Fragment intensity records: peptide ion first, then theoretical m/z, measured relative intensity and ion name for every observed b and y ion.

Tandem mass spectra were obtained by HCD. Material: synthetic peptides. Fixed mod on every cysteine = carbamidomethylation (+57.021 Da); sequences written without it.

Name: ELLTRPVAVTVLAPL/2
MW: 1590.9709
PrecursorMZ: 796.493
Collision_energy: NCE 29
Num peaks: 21
132.10 1 y1
229.15 100 y2
243.13 2 b2
300.19 10 y3
356.22 1 b3
413.28 1 y4
440.77 1 b8^2+
490.30 4 b9^2+
540.82 13 b10^2+
568.36 1 y11^2+
590.36 5 b11^2+
613.37 2 b5
646.90 4 b12^2+
682.42 1 b13^2+
809.49 1 b7
880.53 2 b8
979.59 5 b9
1080.64 6 b10
1179.71 13 b11
1292.79 10 b12
1363.83 58 b13

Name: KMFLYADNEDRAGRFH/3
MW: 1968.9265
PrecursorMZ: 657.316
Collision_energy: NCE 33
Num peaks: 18
156.08 85 y1
260.14 11 b2
303.15 7 y2
372.21 23 y6^2+
407.21 7 b3
429.72 14 y7^2+
516.27 3 y4
520.30 4 b4
551.26 57 y9^2+
556.76 1 b9^2+
587.30 6 y5
608.78 9 y10^2+
644.29 29 y11^2+
725.83 66 y12^2+
743.41 7 y6
782.37 50 y13^2+
855.90 100 y14^2+
921.42 60 y15^2+

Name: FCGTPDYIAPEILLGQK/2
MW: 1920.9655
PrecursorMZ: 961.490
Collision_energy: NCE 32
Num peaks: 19
147.11 8 y1
275.17 3 y2
308.11 77 b2
332.19 25 y3
365.13 34 b3
445.28 22 y4
466.18 25 b4
541.33 9 y10^2+
558.36 21 y5
671.45 12 y6
728.91 3 y13^2+
800.49 5 y7
897.54 100 y8
968.58 86 y9
1081.66 25 y10
1244.72 16 y11
1359.75 8 y12
1456.80 88 y13
1614.87 8 y15

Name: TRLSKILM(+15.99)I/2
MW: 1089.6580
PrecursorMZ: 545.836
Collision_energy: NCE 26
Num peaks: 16
132.10 3 y1
258.16 11 b2
279.14 84 y2
350.23 4 b6^2+
371.24 4 b3
392.22 40 y3
406.77 23 b7^2+
458.27 10 b4
480.29 91 b8^2+
586.37 31 b5
633.40 3 y5
699.45 65 b6
720.43 3 y6
812.54 100 b7
833.52 10 y7
959.57 3 b8